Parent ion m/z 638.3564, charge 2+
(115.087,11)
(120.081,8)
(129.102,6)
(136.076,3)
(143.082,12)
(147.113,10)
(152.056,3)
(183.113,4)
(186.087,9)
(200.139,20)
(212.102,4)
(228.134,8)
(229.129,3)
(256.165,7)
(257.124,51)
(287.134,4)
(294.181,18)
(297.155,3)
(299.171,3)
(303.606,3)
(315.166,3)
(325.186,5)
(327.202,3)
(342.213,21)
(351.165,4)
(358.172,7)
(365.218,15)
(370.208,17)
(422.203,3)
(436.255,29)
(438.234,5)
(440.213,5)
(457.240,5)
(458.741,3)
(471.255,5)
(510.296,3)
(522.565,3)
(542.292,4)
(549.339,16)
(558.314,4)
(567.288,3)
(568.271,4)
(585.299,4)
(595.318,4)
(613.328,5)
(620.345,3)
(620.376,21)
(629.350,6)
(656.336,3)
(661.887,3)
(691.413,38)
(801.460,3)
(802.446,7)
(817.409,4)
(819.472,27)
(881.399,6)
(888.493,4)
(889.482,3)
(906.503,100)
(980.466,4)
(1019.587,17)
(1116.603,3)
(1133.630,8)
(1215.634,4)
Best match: AANLSQAAIAAFK
Certainty: secure
Formula: C57H94N16O17; Error: -0.0 ppm; Intensity explained: 87%; Bonds covered: 11 of 12; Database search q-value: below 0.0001; From protein: UTP--glucose-1-phosphate uridylyltransferase (CHLRE_04g229700v5, A8ITF3); Species: Chlamydomonas reinhardtii
Peak annotations: 115.087 a2, 120.081 immonium F, 129.102 y1-H2O, 143.082 b2, 147.113 y1, 186.087 internal AN, 200.139 internal NL-CO, 228.134 internal NL, 229.129 a3, 256.165 internal AAI, 257.124 b3, 287.134 internal SQA, 294.181 y2, 297.155 internal NLS-H2O, 299.171 internal ANL, 315.166 internal NLS, 327.202 internal AAIA, 342.213 a4, 358.172 internal SQAA, 365.218 y3, 370.208 b4, 436.255 y4, 440.213 b5-NH3, 457.240 b5, 510.296 y10 2+, 549.339 y5, 558.314 y11-H2O 2+, 567.288 b6-H2O, 568.271 b6-NH3, 585.299 b6, 620.376 y6, 629.350 p-H2O 2+, 656.336 b7, 691.413 y7, 802.446 y8-NH3, 819.472 y8, 888.493 y9-H2O, 889.482 y9-NH3, 906.503 y9, 1019.587 y10, 1116.603 y11-NH3, 1133.630 y11

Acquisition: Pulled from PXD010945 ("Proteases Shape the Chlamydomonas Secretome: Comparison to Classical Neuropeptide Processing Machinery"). Species: Chlamydomonas reinhardtii. The sample: material: soluble secretome of mating gametes; extract: SDS-PAGE gel slice, tryptic digest. Proteins were digested with trypsin. Source instrument: Orbitrap Fusion.